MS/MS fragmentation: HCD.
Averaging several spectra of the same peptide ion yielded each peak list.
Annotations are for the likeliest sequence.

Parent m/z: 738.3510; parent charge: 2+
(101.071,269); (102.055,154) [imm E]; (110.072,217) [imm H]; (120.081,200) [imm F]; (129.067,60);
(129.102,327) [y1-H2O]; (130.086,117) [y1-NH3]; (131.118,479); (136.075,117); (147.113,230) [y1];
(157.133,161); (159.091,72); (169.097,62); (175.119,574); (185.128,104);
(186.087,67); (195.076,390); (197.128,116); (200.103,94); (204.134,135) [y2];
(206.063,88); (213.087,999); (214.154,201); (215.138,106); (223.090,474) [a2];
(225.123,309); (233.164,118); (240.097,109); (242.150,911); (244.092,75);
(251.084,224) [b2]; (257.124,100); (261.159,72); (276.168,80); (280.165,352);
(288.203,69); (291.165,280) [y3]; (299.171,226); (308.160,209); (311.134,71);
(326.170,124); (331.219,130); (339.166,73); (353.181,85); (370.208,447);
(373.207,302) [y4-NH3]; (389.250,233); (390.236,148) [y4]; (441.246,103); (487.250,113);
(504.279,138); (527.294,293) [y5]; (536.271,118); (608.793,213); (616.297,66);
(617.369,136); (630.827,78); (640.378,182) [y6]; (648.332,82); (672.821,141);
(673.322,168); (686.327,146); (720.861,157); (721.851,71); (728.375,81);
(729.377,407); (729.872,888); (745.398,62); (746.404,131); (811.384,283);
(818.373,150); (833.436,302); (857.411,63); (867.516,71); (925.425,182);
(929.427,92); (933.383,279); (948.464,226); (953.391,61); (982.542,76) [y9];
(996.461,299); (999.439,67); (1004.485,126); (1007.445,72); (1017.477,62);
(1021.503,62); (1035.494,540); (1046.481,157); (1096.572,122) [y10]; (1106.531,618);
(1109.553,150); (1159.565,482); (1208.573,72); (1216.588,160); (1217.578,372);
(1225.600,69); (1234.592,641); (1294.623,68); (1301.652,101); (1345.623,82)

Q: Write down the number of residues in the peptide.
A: Length: 13 residues.

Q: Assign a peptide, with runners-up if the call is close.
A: CFENDNIIHVSGK - 0.99

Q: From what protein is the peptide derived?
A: Ribosome-binding ATPase YchF (ychF, P0ABU2), residues 106 to 118.

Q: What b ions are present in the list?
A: b2.

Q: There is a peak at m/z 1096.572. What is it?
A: The ion y10 gives the peak at m/z 1096.572; it corresponds to the last 10 residues (NDNIIHVSGK), charge 1+.